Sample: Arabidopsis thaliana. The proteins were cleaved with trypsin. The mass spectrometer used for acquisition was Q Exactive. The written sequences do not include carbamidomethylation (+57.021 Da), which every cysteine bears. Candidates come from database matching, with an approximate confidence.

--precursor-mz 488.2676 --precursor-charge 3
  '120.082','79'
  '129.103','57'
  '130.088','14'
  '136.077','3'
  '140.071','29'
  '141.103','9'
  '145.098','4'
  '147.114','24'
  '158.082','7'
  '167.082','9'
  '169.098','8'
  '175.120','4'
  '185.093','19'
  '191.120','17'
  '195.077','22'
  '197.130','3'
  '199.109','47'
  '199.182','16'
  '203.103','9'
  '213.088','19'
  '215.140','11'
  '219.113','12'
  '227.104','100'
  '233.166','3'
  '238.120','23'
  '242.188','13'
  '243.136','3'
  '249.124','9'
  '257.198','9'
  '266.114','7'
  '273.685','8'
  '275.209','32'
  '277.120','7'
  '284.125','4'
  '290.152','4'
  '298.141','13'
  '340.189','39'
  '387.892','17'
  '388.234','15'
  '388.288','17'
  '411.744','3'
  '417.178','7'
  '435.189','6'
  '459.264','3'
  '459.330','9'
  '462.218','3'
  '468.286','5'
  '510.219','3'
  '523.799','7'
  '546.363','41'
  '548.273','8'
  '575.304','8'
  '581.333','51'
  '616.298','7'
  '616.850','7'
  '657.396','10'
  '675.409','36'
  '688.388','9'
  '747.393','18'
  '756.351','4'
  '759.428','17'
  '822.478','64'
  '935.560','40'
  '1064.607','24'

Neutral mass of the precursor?
In daltons, 1461.781, from (m/z − 1.00728) × 3.

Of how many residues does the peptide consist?
13 amino acid residues.

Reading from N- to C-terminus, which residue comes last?
That is lysine (K).

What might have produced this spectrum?
ETAPEIFESAIKK
Assignment confidence: 99%

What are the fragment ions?
y1 +K (147.11) | y2 +K (275.21) | y3 +I (388.29) | y4 +A (459.33) | y5 +S (546.36) | y5++ (273.69) | y6 +E (675.41) | y7 +F (822.48) | y7++ (411.74) | y8 +I (935.56) | y8++ (468.29) | y9 +E (1064.61) | y10++ +P (581.33) | y10+++ (387.89) | y11++ +A (616.85) | y1-H2O (129.10) | y1-NH3 (130.09) | y2-H2O (257.20) | y6-H2O (657.40) | y9-H2O++ (523.80) | b2-H2O (213.09) | b3-H2O (284.13) | b5-H2O (510.22) | a2 (203.10) | int AP-CO (141.10) | int AP (169.10) | int PE-CO (199.11) | int EI-CO (215.14) | int PE (227.10) | int IK (242.19) | int EI (243.14) | int FE-CO (249.12) | int FE (277.12) | int APE (298.14) | int PEI (340.19) | int FESA (435.19) | int PEIFE (616.30) | immonium F (120.08)